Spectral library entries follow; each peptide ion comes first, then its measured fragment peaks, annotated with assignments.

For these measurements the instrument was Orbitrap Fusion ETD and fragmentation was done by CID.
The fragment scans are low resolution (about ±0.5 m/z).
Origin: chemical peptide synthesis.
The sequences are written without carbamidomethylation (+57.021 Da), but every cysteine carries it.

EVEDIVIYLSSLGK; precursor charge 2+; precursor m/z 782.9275
317.1/7 y3; 358.2/4 b3; 404.2/43 y4; 455.2/20 b4-H2O
457.2/4; 473.2/10 b4 or y5-H2O; 491.2/54 y5; 492.3/6 y5 isotope
540.3/13; 558.2/8 a5; 561.2/14; 562.2/5
568.2/30 b5-H2O; 569.2/6; 586.2/32 b5; 587.3/5
600.5/10; 601.3/6; 604.3/34 y6; 605.3/5 y6 isotope
617.3/8; 647.5/6; 657.3/7 a6; 667.3/50 b6-H2O
668.3/11 b6-H2O isotope; 669.3/4; 685.3/32 b6; 686.3/5 b6 isotope
726.4/17; 754.6/39; 755.5/11; 764.6/11
765.3/8; 767.4/89 y7; 768.4/17 y7 isotope; 770.6/4
774.1/7 parent-H2O++; 798.4/17 b7; 799.4/4 b7 isotope; 880.5/79 y8
881.4/17 y8 isotope; 943.4/14 b8-H2O; 944.4/4; 961.5/20 b8
962.5/7; 979.5/100 y9; 980.5/24 y9 isotope; 1056.6/13 b9-H2O
1074.5/40 b9; 1075.5/11 b9 isotope; 1092.6/8 y10; 1143.5/15 b10-H2O
1144.6/5 b10-H2O isotope; 1161.5/42 b10; 1162.5/13 b10 isotope; 1200.6/4
1207.7/10 y11; 1208.6/4 y11 isotope; 1230.6/5 b11-H2O; 1336.7/14 y12
1337.7/4 y12 isotope; 1343.7/11 b12-H2O; 1344.7/4; 1418.7/5 b13
Posterior probability: 0.99

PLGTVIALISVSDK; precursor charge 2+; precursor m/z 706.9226
331.1/4 y3-H2O; 351.2/3 b4-H2O; 369.3/3 b4; 448.3/3 y4
450.2/6 b5-H2O; 468.2/5 b5; 533.2/2; 535.2/9 y5
563.3/3 b6-H2O; 571.2/3; 572.0/8; 575.3/4
576.2/3; 581.3/6 b6; 593.3/8 y12-H2O++ or y12-NH3++; 606.2/2
610.6/3; 616.8/17; 618.2/3; 621.3/3
622.2/2; 635.3/2; 641.0/3; 642.3/2
643.3/3; 646.4/3; 648.3/7 y6; 649.4/4 y6 isotope
650.4/5; 651.3/3; 652.4/4 b7; 661.4/3
663.4/3; 669.5/4; 670.3/5; 675.0/3
676.1/3; 678.6/100; 679.3/18; 680.2/4
684.9/4; 688.4/26; 689.3/18; 690.3/4
691.8/3; 692.8/3; 695.3/5; 697.7/26 parent-H2O++
698.3/9; 761.4/6 y7; 765.5/4 b8; 766.3/5
832.5/11 y8; 860.5/4 b9-H2O; 878.5/5 b9; 879.5/3 b9 isotope
933.5/3; 937.8/3; 945.5/21 y9; 946.5/3 y9 isotope
1044.6/8 y10; 1064.6/4 b11; 1202.6/15 y12; 1203.7/3 y12 isotope
Posterior probability: 0.99

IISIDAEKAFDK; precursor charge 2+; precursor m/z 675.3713
227.2/5 b2; 462.2/6; 480.2/8 y4; 501.3/5
510.1/5; 524.3/5 b5-H2O; 528.2/6; 542.3/8 b5
543.2/6; 544.2/6; 545.2/12 b10++; 553.4/7
560.2/6; 561.2/4; 562.4/45 y10++; 579.3/8
582.8/8; 585.0/8; 588.0/6; 590.1/6
592.6/6; 600.2/5; 601.6/11; 602.5/6
611.2/12; 619.0/23 y11++; 628.4/5; 629.3/5
630.2/5; 631.2/5; 633.0/5; 637.2/7
638.1/12; 639.3/7; 640.3/5; 643.0/14
644.0/6; 645.2/5; 647.2/100; 647.8/32
652.0/5; 653.4/6; 654.3/5; 655.8/8
657.0/59; 658.1/19; 660.1/4; 663.3/6
666.1/61 parent-H2O++; 666.8/19; 808.4/7 y7; 869.5/5
897.3/5; 905.4/5 y8-H2O; 923.4/17 y8; 968.5/9
969.4/5; 1051.6/6; 1088.6/4 b10; 1105.4/5 y10-H2O
1122.5/6; 1123.5/31 y10; 1124.5/8 y10 isotope; 1203.5/8
Posterior probability: 0.99

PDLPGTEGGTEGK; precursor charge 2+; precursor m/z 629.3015
204.2/2 y2; 213.0/19 b2; 280.1/2; 326.1/25 b3
327.1/2; 354.1/2; 412.3/2; 413.3/2
423.3/3 b4; 466.8/7 y10++; 483.2/3; 515.7/5
516.4/3; 523.3/24 y11++; 543.4/3; 546.4/2
548.2/8 y6; 554.3/2; 556.2/2; 565.1/3
566.2/2; 572.4/3; 575.8/4; 576.8/3
580.5/2; 581.3/2 b6; 585.2/3; 587.2/2
592.9/3; 594.3/2; 596.5/4; 597.4/4
599.2/3; 600.6/4; 601.3/7; 604.5/2
607.7/4; 610.4/4; 611.3/19; 612.2/5
614.2/4; 616.6/2; 617.4/3; 619.6/4
620.3/27 parent-H2O++; 620.9/11; 622.9/3; 677.2/4 y7
710.3/3 b7; 718.7/2; 778.3/2 y8; 816.4/3
835.3/9 y9; 836.3/2 y9 isotope; 887.4/2; 902.4/3
914.3/5 y10-H2O; 932.4/100 y10; 933.4/19 y10 isotope; 1036.4/2 b11-H2O
1045.4/10 y11; 1046.5/3 y11 isotope; 1054.4/4 b11; 1160.5/2 y12
Posterior probability: 0.99

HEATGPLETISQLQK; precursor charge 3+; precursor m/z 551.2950
409.4/7; 418.3/10 b8++; 420.2/8; 423.3/6
439.2/6 b4; 459.6/7; 461.5/7; 467.2/6
468.9/21 b9++; 476.1/7; 480.4/7; 487.4/7
488.1/9; 495.2/10; 496.2/10 b5; 499.3/7
502.4/6; 505.2/14; 507.2/7; 509.0/13
511.5/8; 514.4/7; 516.5/77 y4; 517.7/7
519.4/11; 520.4/7; 523.4/44; 524.3/18
525.4/51 b10++; 526.5/10; 527.3/8; 529.7/9
530.7/7; 532.3/41; 533.0/62; 533.9/29
534.5/9; 535.4/7; 536.6/11; 537.7/9
539.6/51; 541.5/7; 542.2/19; 542.8/37
545.5/100 parent-H2O+++; 569.0/11 b11++; 586.3/8 y5-NH3; 603.3/49 y5
604.3/16 y5 isotope; 632.8/8; 676.9/18; 679.4/9
680.5/7; 689.6/21 b13++; 706.4/8 b7; 716.5/8 y6
720.0/7; 722.4/12; 726.5/9; 744.9/10
753.3/37 b14++; 754.0/40; 769.6/7; 798.6/9
Posterior probability: 0.99